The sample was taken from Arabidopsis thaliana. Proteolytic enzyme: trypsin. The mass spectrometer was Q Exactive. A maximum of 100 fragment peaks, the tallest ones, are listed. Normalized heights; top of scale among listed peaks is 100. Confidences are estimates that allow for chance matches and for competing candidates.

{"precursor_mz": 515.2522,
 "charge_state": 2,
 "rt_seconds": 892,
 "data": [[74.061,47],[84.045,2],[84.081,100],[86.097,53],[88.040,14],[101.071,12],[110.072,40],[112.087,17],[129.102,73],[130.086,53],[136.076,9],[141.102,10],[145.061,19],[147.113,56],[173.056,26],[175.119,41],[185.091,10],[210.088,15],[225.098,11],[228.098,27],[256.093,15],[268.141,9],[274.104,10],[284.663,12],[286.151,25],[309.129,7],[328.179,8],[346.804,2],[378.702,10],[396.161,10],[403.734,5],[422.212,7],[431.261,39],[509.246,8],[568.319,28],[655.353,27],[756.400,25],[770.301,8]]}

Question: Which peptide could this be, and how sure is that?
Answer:
- DGTTSHGNIK (0.99)

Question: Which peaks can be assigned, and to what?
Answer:
74.061	imm(T)
84.081	imm(K-NH3)
86.097	imm(L/I)
88.040	a1
110.072	imm(H)
129.102	y1-H2O
130.086	y1-NH3
145.061	a2
147.113	y1
173.056	b2
225.098	int(SH)
256.093	b3-H2O
274.104	b3
284.663	y5 2+
309.129	int(HGN)
328.179	y6 2+
378.702	y7 2+
396.161	int(SHGN)
422.212	int(HGNI)
431.261	y4
568.319	y5
655.353	y6
756.400	y7
770.301	b8

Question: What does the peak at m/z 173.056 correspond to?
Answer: The m/z 173.056 peak is b2, meaning the first 2 residues (DG), charge 1+.

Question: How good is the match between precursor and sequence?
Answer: Against the calculated m/z of 515.2516, the error is +1.1 ppm.